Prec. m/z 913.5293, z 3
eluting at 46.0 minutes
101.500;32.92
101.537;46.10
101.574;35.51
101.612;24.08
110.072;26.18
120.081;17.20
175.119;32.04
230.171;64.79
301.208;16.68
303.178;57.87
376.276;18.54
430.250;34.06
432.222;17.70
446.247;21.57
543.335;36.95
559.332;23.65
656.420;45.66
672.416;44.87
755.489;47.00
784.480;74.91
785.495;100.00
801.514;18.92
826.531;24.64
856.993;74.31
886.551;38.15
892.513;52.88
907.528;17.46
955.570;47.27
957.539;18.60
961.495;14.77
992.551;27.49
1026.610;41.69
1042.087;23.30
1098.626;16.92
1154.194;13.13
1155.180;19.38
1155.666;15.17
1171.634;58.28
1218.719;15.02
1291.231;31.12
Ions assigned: 175.119 y1 +R, 303.178 y2 +Q, 432.222 y3 +E, 961.495 y8, 1171.634 y10 +PI, 856.993 y13++ +PSK(+229.16), 892.513 y14++ +A, 992.551 y16++ +AE, 1042.087 y17++ +V, 1098.626 y18++ +L, 1155.180 y19++ +L, 301.208 b1 +(+229.16)-A, 430.250 b2 +E, 543.335 b3 +L, 656.420 b4 +L, 755.489 b5 +V, 826.531 b6 +A, 955.570 b7 +E, 1026.610 b8 +A, 784.480 b11++ +PSK(+229.16), 1154.194 b18++, 907.528 precursor-H2O+++, 230.171 whole tag
Match: (+229.16)-AELLVAEAPSK(+229.16)PITVTVEEQR (0.99)
Intensity explained: 62%
Bonds covered: 13 of 20
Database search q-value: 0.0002
Source protein: Heparan sulfate proteoglycan 2 (Hspg2, F1LTJ5)
Residues: 1774-1794
Protein's organism: Rattus norvegicus
Measured neutral mass: 2737.566 Da

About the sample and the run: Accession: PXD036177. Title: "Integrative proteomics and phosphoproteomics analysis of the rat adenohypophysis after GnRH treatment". Source organism: Rattus norvegicus. Sample conditions: material: adenohypophysis; multiplexed conditions: negative control and GnRH (gonadorelin) treated. Proteolysis was carried out with trypsin. Mass spectrometer: Q Exactive HF. Fragmentation method: HCD.